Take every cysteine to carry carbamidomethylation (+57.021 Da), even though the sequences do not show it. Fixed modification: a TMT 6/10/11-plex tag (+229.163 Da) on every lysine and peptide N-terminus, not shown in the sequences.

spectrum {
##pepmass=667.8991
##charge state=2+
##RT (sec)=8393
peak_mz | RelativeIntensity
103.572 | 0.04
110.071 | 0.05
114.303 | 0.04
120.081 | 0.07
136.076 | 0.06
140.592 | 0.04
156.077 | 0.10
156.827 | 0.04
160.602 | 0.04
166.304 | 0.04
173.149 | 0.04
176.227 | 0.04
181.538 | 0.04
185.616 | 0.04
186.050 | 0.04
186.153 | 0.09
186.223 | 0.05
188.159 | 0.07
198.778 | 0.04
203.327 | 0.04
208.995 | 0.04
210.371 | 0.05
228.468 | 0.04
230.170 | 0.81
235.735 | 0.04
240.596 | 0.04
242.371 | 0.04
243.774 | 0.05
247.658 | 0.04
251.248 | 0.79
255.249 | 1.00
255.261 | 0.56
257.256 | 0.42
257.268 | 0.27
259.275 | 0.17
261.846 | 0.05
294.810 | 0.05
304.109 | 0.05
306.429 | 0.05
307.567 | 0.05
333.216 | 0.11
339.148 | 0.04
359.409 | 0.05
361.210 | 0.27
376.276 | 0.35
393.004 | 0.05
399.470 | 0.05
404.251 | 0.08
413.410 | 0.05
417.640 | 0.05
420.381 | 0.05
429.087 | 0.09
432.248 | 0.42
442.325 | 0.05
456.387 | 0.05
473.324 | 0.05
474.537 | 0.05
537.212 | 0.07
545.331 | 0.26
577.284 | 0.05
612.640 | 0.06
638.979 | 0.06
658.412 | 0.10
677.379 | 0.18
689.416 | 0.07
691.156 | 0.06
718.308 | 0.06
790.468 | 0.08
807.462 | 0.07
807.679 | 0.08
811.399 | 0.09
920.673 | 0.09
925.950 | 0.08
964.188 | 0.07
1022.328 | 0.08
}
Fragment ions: 376.276 -> y1 +K | 677.379 -> y3 +WD | 790.468 -> y4 +I | 361.210 -> b1 +M | 432.248 -> b2 +A | 545.331 -> b3 +L | 658.412 -> b4 +I | 333.216 -> a1 | 404.251 -> a2 | 230.170 -> tag ion
Proposed sequence: MALIWDK
Estimated confidence: probable, 90%
Modified residues: only the fixed ones
Chemical formula: C57[13C]8H105N11[15N]2O14S
Error: +0.2 ppm
Intensity explained: 29%
Bonds covered: 5 of 6
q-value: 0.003
Protein: Dihydropyrimidinase like 3 (A0A3Q2FHQ8)
Protein positions: 362-368
Stretches of unproven order: W5-D6

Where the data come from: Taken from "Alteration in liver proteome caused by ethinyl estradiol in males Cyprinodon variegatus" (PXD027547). Species sampled: Cyprinodon variegatus. Conditions of this sample: run type: fraction series; material: liver; sex: male; TMT mix: 5 ethinyl estradiol 100 ng/L pools and 5 solvent control (DMSO) pools; time: 7 days exposure. The digesting enzyme was trypsin. Mass spectrometer: LTQ Orbitrap Elite.